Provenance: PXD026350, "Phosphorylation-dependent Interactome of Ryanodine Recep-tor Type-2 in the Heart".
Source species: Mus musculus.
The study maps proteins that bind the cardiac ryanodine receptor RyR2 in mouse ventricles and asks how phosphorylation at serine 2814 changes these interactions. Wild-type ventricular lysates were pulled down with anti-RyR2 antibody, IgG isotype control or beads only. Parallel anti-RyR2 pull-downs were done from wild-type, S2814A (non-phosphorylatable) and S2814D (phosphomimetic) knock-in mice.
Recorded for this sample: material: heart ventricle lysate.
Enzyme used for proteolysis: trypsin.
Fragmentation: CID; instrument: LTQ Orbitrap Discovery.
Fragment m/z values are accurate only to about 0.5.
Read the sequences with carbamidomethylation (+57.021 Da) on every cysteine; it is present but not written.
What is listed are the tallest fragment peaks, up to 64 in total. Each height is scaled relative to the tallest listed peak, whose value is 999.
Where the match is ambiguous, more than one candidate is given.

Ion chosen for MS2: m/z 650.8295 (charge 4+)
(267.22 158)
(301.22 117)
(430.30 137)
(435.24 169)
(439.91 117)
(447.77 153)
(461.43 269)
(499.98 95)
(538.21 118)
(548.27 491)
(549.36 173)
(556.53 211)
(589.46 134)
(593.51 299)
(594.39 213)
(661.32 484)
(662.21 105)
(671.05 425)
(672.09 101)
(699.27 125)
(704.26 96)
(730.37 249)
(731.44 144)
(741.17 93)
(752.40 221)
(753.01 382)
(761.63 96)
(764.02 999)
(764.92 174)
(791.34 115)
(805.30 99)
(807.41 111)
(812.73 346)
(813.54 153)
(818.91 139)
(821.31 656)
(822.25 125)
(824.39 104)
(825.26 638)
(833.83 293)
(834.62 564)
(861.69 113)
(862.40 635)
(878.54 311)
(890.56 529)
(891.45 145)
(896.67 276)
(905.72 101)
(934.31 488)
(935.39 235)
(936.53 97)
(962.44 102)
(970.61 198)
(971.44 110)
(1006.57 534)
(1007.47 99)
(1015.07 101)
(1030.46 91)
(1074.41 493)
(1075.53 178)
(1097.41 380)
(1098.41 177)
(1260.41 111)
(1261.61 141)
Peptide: RYDLLCLYYHEPVSSDKVSQK
P(correct): 99%
Calculated monoisotopic mass: 2599.2741 Da; Precursor error: +5.7 ppm; Explained intensity: 64%; Bonds covered: 15 of 20; Organism: Mus musculus; Observed mass: 2599.289 Da; Order not shown by the fragments: R1-D3, K17-Q20
Ions assigned: b3 (435.24) | y8++ (439.91) | y12+++ (447.77) | y10++ (538.21) | b4 (548.27) | y14+++ (556.53) | y5 (589.46) | b5 (661.32) | b5 M+1 (662.21) | y12++ (671.05) | b10++ (699.27) | y6 (704.26) | y13++ (752.40) | b11++ (764.02) | y7 (791.34) | b12++ (812.73) | b20+++ (818.91) | b6 (821.31) | b6 M+1 (822.25) | y14++ (833.83) | b13++ (862.40) | y8 (878.54) | y15++ (890.56) | b14++ (905.72) | b7 (934.31) | b7 M+1 (935.39) | y16++ (970.61) | b16++ (1006.57) | y10 (1074.41) | y10 M+1 (1075.53) | b8 (1097.41) | b8 M+1 (1098.41) | b9 (1260.41)